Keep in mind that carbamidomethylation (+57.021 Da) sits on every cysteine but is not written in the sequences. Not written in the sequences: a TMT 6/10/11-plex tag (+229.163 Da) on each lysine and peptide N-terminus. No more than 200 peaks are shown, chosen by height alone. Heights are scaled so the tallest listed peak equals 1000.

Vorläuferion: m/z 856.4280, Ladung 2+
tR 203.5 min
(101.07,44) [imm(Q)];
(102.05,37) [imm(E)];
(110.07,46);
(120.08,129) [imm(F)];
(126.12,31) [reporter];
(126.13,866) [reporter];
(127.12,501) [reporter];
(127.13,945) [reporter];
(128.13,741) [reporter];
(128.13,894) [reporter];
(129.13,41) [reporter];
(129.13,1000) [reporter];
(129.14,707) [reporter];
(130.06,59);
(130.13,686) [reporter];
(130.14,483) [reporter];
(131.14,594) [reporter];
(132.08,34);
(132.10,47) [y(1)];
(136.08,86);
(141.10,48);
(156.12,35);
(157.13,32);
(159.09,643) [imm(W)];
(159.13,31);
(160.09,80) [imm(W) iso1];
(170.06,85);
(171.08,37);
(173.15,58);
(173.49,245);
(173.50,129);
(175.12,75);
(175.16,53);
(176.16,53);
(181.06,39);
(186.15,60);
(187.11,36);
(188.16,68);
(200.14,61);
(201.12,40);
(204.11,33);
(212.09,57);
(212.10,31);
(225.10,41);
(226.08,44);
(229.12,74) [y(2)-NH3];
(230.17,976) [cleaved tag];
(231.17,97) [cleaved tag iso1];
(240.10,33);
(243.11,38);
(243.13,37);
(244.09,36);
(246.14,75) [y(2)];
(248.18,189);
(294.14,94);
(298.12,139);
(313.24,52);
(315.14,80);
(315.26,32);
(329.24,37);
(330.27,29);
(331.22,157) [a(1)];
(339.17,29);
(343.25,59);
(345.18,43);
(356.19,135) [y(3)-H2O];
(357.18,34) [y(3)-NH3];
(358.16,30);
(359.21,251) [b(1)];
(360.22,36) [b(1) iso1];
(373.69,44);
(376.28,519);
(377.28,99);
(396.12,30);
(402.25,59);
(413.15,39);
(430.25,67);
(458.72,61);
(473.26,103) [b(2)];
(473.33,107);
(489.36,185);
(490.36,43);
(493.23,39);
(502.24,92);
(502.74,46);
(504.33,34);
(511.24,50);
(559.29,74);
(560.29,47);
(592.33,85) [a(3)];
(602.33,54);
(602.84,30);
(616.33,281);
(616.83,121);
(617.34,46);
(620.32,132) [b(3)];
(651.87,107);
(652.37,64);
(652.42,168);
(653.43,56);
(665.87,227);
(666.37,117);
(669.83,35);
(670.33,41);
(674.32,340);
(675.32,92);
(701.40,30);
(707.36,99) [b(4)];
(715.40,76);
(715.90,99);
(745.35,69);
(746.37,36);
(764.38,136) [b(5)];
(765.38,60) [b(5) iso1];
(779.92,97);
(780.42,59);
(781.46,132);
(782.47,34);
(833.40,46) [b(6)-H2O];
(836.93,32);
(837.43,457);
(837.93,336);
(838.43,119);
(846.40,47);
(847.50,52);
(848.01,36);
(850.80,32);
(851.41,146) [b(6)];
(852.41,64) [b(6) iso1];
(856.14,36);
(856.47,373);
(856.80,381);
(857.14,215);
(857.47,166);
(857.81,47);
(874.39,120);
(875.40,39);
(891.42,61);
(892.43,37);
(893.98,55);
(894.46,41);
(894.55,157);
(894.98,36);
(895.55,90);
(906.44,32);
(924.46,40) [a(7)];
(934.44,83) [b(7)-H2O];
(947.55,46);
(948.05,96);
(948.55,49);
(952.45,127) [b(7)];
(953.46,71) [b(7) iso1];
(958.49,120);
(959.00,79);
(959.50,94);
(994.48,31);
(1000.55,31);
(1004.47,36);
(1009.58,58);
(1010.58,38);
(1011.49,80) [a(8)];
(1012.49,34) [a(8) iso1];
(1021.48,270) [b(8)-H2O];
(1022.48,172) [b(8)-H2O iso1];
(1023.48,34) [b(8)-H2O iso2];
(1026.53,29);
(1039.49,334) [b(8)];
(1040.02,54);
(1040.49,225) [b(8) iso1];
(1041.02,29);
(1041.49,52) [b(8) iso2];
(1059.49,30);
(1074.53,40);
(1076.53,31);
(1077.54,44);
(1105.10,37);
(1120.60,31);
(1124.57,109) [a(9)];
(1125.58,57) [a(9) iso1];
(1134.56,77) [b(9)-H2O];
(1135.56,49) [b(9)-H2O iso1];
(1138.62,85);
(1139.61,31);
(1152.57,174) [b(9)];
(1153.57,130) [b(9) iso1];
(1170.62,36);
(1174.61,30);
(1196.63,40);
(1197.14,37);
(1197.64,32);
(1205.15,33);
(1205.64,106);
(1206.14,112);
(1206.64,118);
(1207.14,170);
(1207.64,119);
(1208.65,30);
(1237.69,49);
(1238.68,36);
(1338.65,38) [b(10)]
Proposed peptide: ENFSGSTSLWQNI
Confidence in the match: 99%
Modified residues: only the fixed ones | Molecular formula: C73[13C]4H115N18[15N]O25 | Theoretical neutral mass: 1710.8416 Da | Bond coverage: 12 of 12 | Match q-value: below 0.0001 | Residues whose order the peaks leave open: none
Further peaks fit a co-eluting peptide: EAEDAEKVVEDIEYLK (3+, m/z 856.47): y(1) 376.28, b(2) 430.25, y(2) 489.36, b(3) 559.29, y(3) 652.42, b(4) 674.32, b(5) 745.35, y(4) 781.46, b(6) 874.39, y(5) 894.55, y(6) 1009.58, y(7) 1138.62, y(8) 1237.69

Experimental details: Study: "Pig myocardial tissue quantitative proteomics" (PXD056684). The analysed material came from Sus scrofa domesticus. The protein sample was treated with trypsin for digestion. Fragmentation: HCD; instrument: Orbitrap Fusion.